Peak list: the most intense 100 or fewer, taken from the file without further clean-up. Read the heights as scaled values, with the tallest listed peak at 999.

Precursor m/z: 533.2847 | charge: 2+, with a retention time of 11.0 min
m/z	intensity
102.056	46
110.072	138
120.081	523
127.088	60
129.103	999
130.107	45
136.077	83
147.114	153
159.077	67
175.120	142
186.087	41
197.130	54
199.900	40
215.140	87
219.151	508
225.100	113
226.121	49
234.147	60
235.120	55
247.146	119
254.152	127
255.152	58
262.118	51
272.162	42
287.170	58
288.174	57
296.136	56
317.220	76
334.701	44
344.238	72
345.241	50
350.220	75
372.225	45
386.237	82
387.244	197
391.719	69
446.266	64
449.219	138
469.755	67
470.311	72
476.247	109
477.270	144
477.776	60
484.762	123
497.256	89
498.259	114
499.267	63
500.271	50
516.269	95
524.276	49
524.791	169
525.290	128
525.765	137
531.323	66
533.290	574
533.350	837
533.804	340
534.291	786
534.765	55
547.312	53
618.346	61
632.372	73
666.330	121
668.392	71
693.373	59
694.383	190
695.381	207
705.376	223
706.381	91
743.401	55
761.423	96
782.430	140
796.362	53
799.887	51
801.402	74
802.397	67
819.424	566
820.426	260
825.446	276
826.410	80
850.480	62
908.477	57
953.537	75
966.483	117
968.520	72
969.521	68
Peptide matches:
1. VFNSATEAVK: very high, 99%
PTMs: none | Calculated mass: 1064.5502 Da | Precursor mass error: +4.3 ppm | Cleavages seen: 8 of 9 | Protein match: Ribonucleoside-diphosphate reductase (DEACI_0682, A0A8S0VVS0) | Neutral mass: 1064.555 Da
Peak labels:
102.056: immonium E
120.081: immonium F
129.103: y1-H2O
130.107: y1-H2O 13C
147.114: y1
219.151: a2
247.146: b2
317.220: y3
446.266: y4
524.276: precursor-H2O++
547.312: y5
618.346: y6
705.376: y7
706.381: y7 13C
801.402: y8-H2O
819.424: y8
820.426: y8 13C
966.483: y9

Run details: Sample organism: Acididesulfobacillus acetoxydans. Experimental condition: strain: DSM 29876; material: cells; medium: anoxic basal medium with glycerol and yeast extract; time: mid-exponential phase; treatment: nitrate as electron acceptor (20 mM nitrate). Proteins were subjected to digestion with trypsin. MS2 spectra: HCD, acquired on Orbitrap Exploris 480.